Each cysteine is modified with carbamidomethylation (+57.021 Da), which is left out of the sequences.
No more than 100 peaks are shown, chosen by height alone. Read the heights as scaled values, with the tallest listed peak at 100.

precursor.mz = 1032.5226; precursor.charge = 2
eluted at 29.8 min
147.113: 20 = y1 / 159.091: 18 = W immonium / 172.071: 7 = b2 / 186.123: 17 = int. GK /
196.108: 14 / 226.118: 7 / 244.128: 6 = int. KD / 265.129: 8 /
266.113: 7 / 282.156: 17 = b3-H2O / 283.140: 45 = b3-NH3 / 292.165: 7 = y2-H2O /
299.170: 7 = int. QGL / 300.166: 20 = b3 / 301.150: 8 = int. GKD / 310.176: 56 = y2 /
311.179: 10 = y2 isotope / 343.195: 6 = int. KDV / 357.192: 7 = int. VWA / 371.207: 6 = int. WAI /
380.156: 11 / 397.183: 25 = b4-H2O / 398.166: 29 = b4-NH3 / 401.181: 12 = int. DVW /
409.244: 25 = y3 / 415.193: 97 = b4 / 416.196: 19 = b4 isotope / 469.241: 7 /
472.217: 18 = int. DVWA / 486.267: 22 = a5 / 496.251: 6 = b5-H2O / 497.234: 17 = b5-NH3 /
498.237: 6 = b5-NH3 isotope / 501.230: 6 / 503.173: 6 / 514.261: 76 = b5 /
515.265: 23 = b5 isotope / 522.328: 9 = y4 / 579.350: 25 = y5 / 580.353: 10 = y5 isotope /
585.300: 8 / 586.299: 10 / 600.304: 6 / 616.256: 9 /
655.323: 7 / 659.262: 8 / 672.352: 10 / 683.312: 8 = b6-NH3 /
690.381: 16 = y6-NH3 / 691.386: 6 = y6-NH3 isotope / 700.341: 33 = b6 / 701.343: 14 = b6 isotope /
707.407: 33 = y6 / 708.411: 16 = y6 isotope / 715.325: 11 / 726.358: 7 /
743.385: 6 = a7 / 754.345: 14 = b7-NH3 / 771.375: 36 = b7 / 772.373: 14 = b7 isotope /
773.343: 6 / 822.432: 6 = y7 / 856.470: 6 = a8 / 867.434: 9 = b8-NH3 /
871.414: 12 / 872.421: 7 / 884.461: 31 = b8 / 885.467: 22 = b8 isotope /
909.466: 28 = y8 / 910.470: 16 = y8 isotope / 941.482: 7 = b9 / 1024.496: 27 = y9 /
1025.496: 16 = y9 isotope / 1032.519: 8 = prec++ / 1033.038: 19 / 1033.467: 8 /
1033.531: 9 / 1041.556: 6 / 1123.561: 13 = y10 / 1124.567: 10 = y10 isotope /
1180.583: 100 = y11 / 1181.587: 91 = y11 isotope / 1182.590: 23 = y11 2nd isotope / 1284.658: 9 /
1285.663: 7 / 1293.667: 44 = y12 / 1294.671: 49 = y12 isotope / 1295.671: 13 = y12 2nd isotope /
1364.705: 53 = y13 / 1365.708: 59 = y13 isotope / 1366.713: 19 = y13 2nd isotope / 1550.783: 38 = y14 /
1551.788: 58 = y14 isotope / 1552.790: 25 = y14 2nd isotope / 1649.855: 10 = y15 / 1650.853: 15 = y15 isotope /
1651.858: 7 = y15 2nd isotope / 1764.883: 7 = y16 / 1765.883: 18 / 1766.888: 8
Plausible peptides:
1) NGKDVWAIGVDSDQGLVYK - almost certain
Calculated mass: 2063.0324 Da
Cleavages seen: 17 of 18
Taxon: Coprothermobacter proteolyticus

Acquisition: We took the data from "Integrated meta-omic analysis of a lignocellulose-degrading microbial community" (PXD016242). Sample details: organism: SEM1b microbial consortium (Ruminiclostridium thermocellum, Coprothermobacter proteolyticus, Methanothermobacter thermautotrophicus and others); material: cells from culture; medium: spruce cellulose medium; time: 13 h. Digestion: trypsin. Fragment spectra were generated by HCD and measured on Q Exactive.